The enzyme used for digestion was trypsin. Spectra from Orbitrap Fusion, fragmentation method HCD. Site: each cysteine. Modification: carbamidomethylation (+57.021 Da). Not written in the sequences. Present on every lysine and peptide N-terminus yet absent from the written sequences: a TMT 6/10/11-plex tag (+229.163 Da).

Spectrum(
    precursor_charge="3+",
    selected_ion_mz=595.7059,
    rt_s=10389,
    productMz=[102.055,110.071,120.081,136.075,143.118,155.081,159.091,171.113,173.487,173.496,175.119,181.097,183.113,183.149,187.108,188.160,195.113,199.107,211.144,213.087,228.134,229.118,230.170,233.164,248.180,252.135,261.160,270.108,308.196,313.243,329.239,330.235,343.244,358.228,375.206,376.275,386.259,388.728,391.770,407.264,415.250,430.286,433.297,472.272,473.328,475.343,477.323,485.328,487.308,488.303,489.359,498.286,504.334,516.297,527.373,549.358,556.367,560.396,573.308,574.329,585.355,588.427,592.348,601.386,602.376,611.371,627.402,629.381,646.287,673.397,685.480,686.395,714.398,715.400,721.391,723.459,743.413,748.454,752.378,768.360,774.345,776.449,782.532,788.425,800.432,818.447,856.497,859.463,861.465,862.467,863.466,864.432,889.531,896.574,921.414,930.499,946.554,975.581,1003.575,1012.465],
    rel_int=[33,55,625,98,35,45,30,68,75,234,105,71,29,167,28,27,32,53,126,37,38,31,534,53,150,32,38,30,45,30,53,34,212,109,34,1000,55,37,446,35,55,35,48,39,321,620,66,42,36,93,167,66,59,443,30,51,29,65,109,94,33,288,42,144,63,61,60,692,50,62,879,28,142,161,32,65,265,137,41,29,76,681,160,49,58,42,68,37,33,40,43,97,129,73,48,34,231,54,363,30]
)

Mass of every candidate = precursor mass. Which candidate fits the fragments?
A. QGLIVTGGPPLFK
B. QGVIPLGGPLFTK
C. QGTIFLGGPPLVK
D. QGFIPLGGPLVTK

Answer: C

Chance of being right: 0.99
Assigned peaks: 376.275 [y1]; 475.343 [y2]; 588.427 [y3]; 685.480 [y4]; 343.244 [y4++]; 782.532 [y5]; 391.770 [y5++]; 896.574 [y7]; 358.228 [b1]; 415.250 [b2]; 516.297 [b3]; 629.381 [b4]; 776.449 [b5]; 889.531 [b6]; 946.554 [b7]; 1003.575 [b8]; 498.286 [b3-H2O]; 611.371 [b4-H2O]; 330.235 [a1]; 488.303 [a3]; 601.386 [a4]; 748.454 [a5]; 975.581 [a8]; 143.118 [internal-LG-CO]; 155.081 [internal-GP]; 171.113 [internal-LG]; 183.149 [internal-PL-CO]; 195.113 [internal-PP]; 211.144 [internal-PL]; 228.134 [internal-LGG]; 233.164 [internal-IF-CO]; 252.135 [internal-GPP]; 261.160 [internal-IF]; 308.196 [internal-PPL]; 407.264 [internal-PPLV]; 120.081 [immonium F]; 230.170 [cleaved tag]